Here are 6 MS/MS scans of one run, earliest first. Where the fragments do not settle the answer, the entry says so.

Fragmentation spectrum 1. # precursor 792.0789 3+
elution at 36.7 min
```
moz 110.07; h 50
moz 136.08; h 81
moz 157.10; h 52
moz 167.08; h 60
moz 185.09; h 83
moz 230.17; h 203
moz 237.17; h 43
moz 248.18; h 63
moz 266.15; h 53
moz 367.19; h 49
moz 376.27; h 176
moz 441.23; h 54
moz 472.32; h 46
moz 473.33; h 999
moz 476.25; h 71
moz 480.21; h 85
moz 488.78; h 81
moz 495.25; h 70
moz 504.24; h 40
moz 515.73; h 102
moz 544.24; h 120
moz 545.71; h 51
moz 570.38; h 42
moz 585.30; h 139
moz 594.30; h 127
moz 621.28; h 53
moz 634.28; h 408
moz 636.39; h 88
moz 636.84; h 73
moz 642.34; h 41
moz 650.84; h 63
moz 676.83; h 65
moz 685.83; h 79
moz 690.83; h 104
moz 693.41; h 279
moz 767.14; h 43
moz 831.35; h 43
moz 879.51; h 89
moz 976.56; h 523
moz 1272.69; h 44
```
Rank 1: (tmt)-RYS(ph)DQAGPTIPSVGYPK(tmt)
Conf.: 99%
Mass error: +0.6 ppm
Peak identities:
```
moz 110.07; h 50; id ?
moz 136.08; h 81; id imm. Y
moz 157.10; h 52; id int. VG
moz 167.08; h 60; id int. PS-H2O
moz 185.09; h 83; id int. PS
moz 230.17; h 203; id tag ion
moz 237.17; h 43; id y2 2+
moz 248.18; h 63; id ?
moz 266.15; h 53; id ?
moz 367.19; h 49; id b4-H3PO4 2+
moz 376.27; h 176; id y1
moz 441.23; h 54; id ?
moz 472.32; h 46; id ?
moz 473.33; h 999; id y2
moz 476.25; h 71; id ?
moz 480.21; h 85; id b5 2+
moz 488.78; h 81; id y7 2+
moz 495.25; h 70; id b7-H3PO4 2+
moz 504.24; h 40; id int. PSVGY
moz 515.73; h 102; id b6 2+
moz 544.24; h 120; id b7 2+
moz 545.71; h 51; id ?
moz 570.38; h 42; id ?
moz 585.30; h 139; id ?
moz 594.30; h 127; id b9-H3PO4 2+
moz 621.28; h 53; id ?
moz 634.28; h 408; id b9-H2O 2+
moz 636.39; h 88; id y3
moz 636.84; h 73; id ?
moz 642.34; h 41; id ?
moz 650.84; h 63; id b10-H3PO4 2+
moz 676.83; h 65; id ?
moz 685.83; h 79; id ?
moz 690.83; h 104; id b10-H2O 2+
moz 693.41; h 279; id y4
moz 767.14; h 43; id ?
moz 831.35; h 43; id b4
moz 879.51; h 89; id y6
moz 976.56; h 523; id y7
moz 1272.69; h 44; id ?
```

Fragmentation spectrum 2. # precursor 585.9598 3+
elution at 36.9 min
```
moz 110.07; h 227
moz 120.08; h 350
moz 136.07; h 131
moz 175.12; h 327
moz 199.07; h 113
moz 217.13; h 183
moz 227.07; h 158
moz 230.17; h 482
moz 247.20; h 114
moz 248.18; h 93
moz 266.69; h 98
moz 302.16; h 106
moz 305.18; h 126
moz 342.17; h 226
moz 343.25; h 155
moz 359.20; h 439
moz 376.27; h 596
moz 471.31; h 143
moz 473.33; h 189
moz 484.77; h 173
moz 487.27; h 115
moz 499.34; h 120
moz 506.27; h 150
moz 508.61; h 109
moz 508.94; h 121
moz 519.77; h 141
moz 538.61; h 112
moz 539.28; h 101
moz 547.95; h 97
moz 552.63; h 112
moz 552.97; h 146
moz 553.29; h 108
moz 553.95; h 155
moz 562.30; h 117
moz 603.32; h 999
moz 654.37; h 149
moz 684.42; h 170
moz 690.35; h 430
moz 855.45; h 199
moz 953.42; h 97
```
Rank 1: (tmt)-IQS(ph)NSNLSPFPSR
Conf.: 80%
Competing matches: (tmt)-IQSNS(ph)NLSPFPSR (20%)
The peaks do not settle the modification site.
Peak identities (first sequence):
```
moz 110.07; h 227; id ?
moz 120.08; h 350; id imm. F
moz 136.07; h 131; id ?
moz 175.12; h 327; id y1
moz 199.07; h 113; id ?
moz 217.13; h 183; id ?
moz 227.07; h 158; id ?
moz 230.17; h 482; id tag ion
moz 247.20; h 114; id ?
moz 248.18; h 93; id ?
moz 266.69; h 98; id ?
moz 302.16; h 106; id y5 2+
moz 305.18; h 126; id ?
moz 342.17; h 226; id y3-NH3
moz 343.25; h 155; id b1
moz 359.20; h 439; id y3
moz 376.27; h 596; id ?
moz 471.31; h 143; id b2
moz 473.33; h 189; id ?
moz 484.77; h 173; id ?
moz 487.27; h 115; id ?
moz 499.34; h 120; id ?
moz 506.27; h 150; id y4
moz 508.61; h 109; id ?
moz 508.94; h 121; id ?
moz 519.77; h 141; id ?
moz 538.61; h 112; id ?
moz 539.28; h 101; id ?
moz 547.95; h 97; id ?
moz 552.63; h 112; id ?
moz 552.97; h 146; id ?
moz 553.29; h 108; id ?
moz 553.95; h 155; id ?
moz 562.30; h 117; id ?
moz 603.32; h 999; id y5
moz 654.37; h 149; id b4-H3PO4
moz 684.42; h 170; id ?
moz 690.35; h 430; id y6
moz 855.45; h 199; id b6-H3PO4
moz 953.42; h 97; id b6
```

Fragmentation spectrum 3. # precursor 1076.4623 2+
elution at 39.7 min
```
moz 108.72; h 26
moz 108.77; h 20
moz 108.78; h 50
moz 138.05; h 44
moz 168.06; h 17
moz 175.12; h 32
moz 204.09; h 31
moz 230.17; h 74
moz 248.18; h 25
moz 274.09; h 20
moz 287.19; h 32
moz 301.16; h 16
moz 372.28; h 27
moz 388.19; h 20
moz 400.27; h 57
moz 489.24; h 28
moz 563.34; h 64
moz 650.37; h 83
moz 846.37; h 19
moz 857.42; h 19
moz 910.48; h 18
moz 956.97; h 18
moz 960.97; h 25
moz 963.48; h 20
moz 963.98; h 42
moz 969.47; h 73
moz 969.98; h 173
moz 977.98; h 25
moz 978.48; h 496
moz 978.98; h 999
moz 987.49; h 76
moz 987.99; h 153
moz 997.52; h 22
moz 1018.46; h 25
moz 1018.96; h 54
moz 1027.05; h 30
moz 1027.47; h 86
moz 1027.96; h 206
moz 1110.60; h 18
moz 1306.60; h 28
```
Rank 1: (tmt)-GLYSPYSIS(ph)GSGSTSGS(ph)R
Conf.: 25%
Competing matches: (tmt)-GLYSPYSISGS(ph)GSTSGS(ph)R (20%); (tmt)-GLYSPYSISGSGS(ph)TSGS(ph)R (20%); (tmt)-GLYSPYSIS(ph)GSGSTS(ph)GSR (10%)
The peaks do not settle the modification site.
Peak identities (first sequence):
```
moz 108.72; h 26; id ?
moz 108.77; h 20; id ?
moz 108.78; h 50; id ?
moz 138.05; h 44; id ?
moz 168.06; h 17; id ?
moz 175.12; h 32; id y1
moz 204.09; h 31; id ?
moz 230.17; h 74; id tag ion
moz 248.18; h 25; id ?
moz 274.09; h 20; id ?
moz 287.19; h 32; id b1
moz 301.16; h 16; id y3-H3PO4
moz 372.28; h 27; id a2
moz 388.19; h 20; id y4-H3PO4
moz 400.27; h 57; id b2
moz 489.24; h 28; id y5-H3PO4
moz 563.34; h 64; id b3
moz 650.37; h 83; id b4
moz 846.37; h 19; id ?
moz 857.42; h 19; id ?
moz 910.48; h 18; id b6
moz 956.97; h 18; id ?
moz 960.97; h 25; id ?
moz 963.48; h 20; id ?
moz 963.98; h 42; id ?
moz 969.47; h 73; id ?
moz 969.98; h 173; id ?
moz 977.98; h 25; id ?
moz 978.48; h 496; id ?
moz 978.98; h 999; id ?
moz 987.49; h 76; id ?
moz 987.99; h 153; id ?
moz 997.52; h 22; id b7
moz 1018.46; h 25; id ?
moz 1018.96; h 54; id ?
moz 1027.05; h 30; id ?
moz 1027.47; h 86; id prec-H3PO4 2+
moz 1027.96; h 206; id prec-H3PO4 2+ isotope
moz 1110.60; h 18; id b8
moz 1306.60; h 28; id ?
```

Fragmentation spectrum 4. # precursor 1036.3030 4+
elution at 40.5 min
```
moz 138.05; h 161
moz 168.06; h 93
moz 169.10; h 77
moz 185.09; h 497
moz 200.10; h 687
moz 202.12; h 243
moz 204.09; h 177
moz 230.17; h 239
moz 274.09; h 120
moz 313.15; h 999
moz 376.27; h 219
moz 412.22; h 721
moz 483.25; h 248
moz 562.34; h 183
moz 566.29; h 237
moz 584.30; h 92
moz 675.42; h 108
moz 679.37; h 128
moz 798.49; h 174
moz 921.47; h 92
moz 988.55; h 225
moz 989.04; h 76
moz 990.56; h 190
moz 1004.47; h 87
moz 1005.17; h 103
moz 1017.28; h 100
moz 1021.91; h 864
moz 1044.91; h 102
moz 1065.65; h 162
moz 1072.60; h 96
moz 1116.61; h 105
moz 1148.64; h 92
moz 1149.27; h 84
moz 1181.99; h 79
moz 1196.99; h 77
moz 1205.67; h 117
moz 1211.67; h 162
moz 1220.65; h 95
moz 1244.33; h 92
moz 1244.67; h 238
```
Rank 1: (ac)-AAQVATLNTS(ph)PPAELK(tmt)K(tmt)PEREPQDESVIGEK(tmt)
Conf.: 80%
Competing matches: (ac)-AAQVATLNT(ph)SPPAELK(tmt)K(tmt)PEREPQDESVIGEK(tmt) (5%)
The peaks do not settle the modification site.
Peak identities (first sequence):
```
moz 138.05; h 161; id ?
moz 168.06; h 93; id ?
moz 169.10; h 77; id int. PA
moz 185.09; h 497; id b2
moz 200.10; h 687; id int. AQ
moz 202.12; h 243; id ?
moz 204.09; h 177; id ?
moz 230.17; h 239; id tag ion
moz 274.09; h 120; id ?
moz 313.15; h 999; id b3
moz 376.27; h 219; id y1
moz 412.22; h 721; id b4
moz 483.25; h 248; id b5
moz 562.34; h 183; id y3
moz 566.29; h 237; id b6-H2O
moz 584.30; h 92; id b6
moz 675.42; h 108; id y4
moz 679.37; h 128; id b7-H2O
moz 798.49; h 174; id ?
moz 921.47; h 92; id y14 2+
moz 988.55; h 225; id ?
moz 989.04; h 76; id ?
moz 990.56; h 190; id y7
moz 1004.47; h 87; id ?
moz 1005.17; h 103; id ?
moz 1017.28; h 100; id ?
moz 1021.91; h 864; id y21 3+
moz 1044.91; h 102; id ?
moz 1065.65; h 162; id ?
moz 1072.60; h 96; id ?
moz 1116.61; h 105; id ?
moz 1148.64; h 92; id ?
moz 1149.27; h 84; id y24 3+
moz 1181.99; h 79; id ?
moz 1196.99; h 77; id ?
moz 1205.67; h 117; id ?
moz 1211.67; h 162; id ?
moz 1220.65; h 95; id y26 3+
moz 1244.33; h 92; id y27 3+
moz 1244.67; h 238; id y27 3+ isotope
```

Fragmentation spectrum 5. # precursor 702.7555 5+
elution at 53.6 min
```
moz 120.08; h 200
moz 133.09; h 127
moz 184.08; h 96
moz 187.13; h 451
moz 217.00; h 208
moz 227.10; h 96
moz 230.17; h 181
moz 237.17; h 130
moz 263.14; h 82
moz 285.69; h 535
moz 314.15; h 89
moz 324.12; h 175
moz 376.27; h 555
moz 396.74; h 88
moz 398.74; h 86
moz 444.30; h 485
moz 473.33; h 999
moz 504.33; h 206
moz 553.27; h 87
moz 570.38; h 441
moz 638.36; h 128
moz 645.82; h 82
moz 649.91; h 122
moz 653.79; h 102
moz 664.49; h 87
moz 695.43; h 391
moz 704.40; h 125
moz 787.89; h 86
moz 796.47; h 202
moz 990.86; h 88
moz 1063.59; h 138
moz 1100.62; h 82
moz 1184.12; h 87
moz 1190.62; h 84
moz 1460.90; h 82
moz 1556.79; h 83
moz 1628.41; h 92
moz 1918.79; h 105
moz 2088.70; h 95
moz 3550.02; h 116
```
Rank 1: (tmt)-TIPPGPPQT(ph)PDEDPFSALGDTLSAPEPPK(tmt)
Conf.: 60%
Competing matches: (tmt)-TIPPGPPQTPDEDPFSALGDTLS(ph)APEPPK(tmt) (15%); (tmt)-TIPPGPPQTPDEDPFS(ph)ALGDTLSAPEPPK(tmt) (10%); (tmt)-TIPPGPPQTPDEDPFSALGDT(ph)LSAPEPPK(tmt) (5%)
The peaks do not settle the modification site.
Peak identities (first sequence):
```
moz 120.08; h 200; id imm. F
moz 133.09; h 127; id ?
moz 184.08; h 96; id ?
moz 187.13; h 451; id ?
moz 217.00; h 208; id ?
moz 227.10; h 96; id int. PE
moz 230.17; h 181; id tag ion
moz 237.17; h 130; id y2 2+
moz 263.14; h 82; id ?
moz 285.69; h 535; id y3 2+
moz 314.15; h 89; id ?
moz 324.12; h 175; id ?
moz 376.27; h 555; id y1
moz 396.74; h 88; id ?
moz 398.74; h 86; id y5 2+
moz 444.30; h 485; id b2
moz 473.33; h 999; id y2
moz 504.33; h 206; id ?
moz 553.27; h 87; id ?
moz 570.38; h 441; id y3
moz 638.36; h 128; id ?
moz 645.82; h 82; id ?
moz 649.91; h 122; id ?
moz 653.79; h 102; id ?
moz 664.49; h 87; id ?
moz 695.43; h 391; id b5
moz 704.40; h 125; id ?
moz 787.89; h 86; id ?
moz 796.47; h 202; id y5
moz 990.86; h 88; id ?
moz 1063.59; h 138; id ?
moz 1100.62; h 82; id b9-H3PO4
moz 1184.12; h 87; id ?
moz 1190.62; h 84; id ?
moz 1460.90; h 82; id ?
moz 1556.79; h 83; id b13-H3PO4
moz 1628.41; h 92; id ?
moz 1918.79; h 105; id ?
moz 2088.70; h 95; id ?
moz 3550.02; h 116; id ?
```

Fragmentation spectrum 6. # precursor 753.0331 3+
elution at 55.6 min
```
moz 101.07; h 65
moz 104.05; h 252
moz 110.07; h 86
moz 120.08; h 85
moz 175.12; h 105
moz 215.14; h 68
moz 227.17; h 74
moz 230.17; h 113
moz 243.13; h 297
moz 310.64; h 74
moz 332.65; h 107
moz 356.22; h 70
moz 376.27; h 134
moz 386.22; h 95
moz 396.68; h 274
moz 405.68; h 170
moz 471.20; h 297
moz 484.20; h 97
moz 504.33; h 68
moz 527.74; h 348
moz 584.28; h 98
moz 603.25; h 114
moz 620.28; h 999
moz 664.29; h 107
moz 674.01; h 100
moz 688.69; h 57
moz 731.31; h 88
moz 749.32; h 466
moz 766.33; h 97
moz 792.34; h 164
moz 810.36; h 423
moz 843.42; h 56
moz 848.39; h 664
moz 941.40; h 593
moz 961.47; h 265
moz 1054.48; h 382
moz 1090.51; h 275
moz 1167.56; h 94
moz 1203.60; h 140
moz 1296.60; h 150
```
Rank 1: (tmt)-SS(ph)PTQMLLEIVEPTSC(cam)R
Conf.: 80%
Competing matches: (tmt)-S(ph)SPTQMLLEIVEPTSC(cam)R (20%)
The peaks do not settle the modification site.
Peak identities (first sequence):
```
moz 101.07; h 65; id imm. Q
moz 104.05; h 252; id imm. M
moz 110.07; h 86; id ?
moz 120.08; h 85; id ?
moz 175.12; h 105; id y1
moz 215.14; h 68; id int. LE-CO
moz 227.17; h 74; id int. LL
moz 230.17; h 113; id tag ion
moz 243.13; h 297; id int. LE
moz 310.64; h 74; id y5 2+
moz 332.65; h 107; id ?
moz 356.22; h 70; id int. LLE
moz 376.27; h 134; id ?
moz 386.22; h 95; id b2-H3PO4
moz 396.68; h 274; id ?
moz 405.68; h 170; id ?
moz 471.20; h 297; id ?
moz 484.20; h 97; id b2
moz 504.33; h 68; id ?
moz 527.74; h 348; id ?
moz 584.28; h 98; id ?
moz 603.25; h 114; id y5-NH3
moz 620.28; h 999; id y5
moz 664.29; h 107; id b4-H2O
moz 674.01; h 100; id ?
moz 688.69; h 57; id ?
moz 731.31; h 88; id y6-H2O
moz 749.32; h 466; id y6
moz 766.33; h 97; id ?
moz 792.34; h 164; id b5-H2O
moz 810.36; h 423; id b5
moz 843.42; h 56; id b6-H3PO4
moz 848.39; h 664; id y7
moz 941.40; h 593; id b6
moz 961.47; h 265; id y8
moz 1054.48; h 382; id b7
moz 1090.51; h 275; id y9
moz 1167.56; h 94; id b8
moz 1203.60; h 140; id y10
moz 1296.60; h 150; id b9
```

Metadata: The sample was prepared from Danio rerio. Digested with trypsin. Instrument: Q Exactive Plus, HCD.